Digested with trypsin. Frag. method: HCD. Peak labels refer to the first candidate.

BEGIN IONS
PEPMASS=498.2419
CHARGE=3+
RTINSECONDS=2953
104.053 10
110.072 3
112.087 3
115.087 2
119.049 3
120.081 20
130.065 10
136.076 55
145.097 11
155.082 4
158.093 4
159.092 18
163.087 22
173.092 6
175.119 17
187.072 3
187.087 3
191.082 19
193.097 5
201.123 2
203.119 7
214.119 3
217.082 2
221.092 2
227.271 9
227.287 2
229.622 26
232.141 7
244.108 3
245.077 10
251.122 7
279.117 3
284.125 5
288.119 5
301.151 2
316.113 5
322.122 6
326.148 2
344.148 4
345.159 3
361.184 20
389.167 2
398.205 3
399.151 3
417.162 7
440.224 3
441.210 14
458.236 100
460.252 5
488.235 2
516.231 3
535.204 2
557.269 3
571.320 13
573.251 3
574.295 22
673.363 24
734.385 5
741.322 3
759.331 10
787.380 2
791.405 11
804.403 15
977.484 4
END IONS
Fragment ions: 175.119 y1; 361.184 y3; 458.236 y4; 229.622 y4(2+); 571.320 y5; 734.385 y6; 791.405 y7; 977.484 y8; 173.092 b2; 288.119 b3; 417.162 b4; 516.231 b5; 759.331 b7; 158.093 y1-17; 440.224 y4-18; 441.210 y4-17; 155.082 b2-18; 399.151 b4-18; 741.322 b7-18; 145.097 a2; 389.167 a4; 488.235 a5; 187.072 internal AD; 193.097 internal GY-28; 217.082 internal DE-28; 221.092 internal GY; 244.108 internal WG; 245.077 internal DE; 284.125 internal PGE; 316.113 internal ADE; 344.148 internal DEV; 112.087 imm(R-17); 136.076 imm(Y); 159.092 imm(W)
Proposed sequence: TADEVWGYLPGER
Certainty: 99%
Theoretical neutral mass: 1491.6994 Da
Error: +3.0 ppm
Explained intensity: 63%
Backbone bonds with an ion: 10 of 12
Order not fixed by the main ion series: T1-A2, G11-E12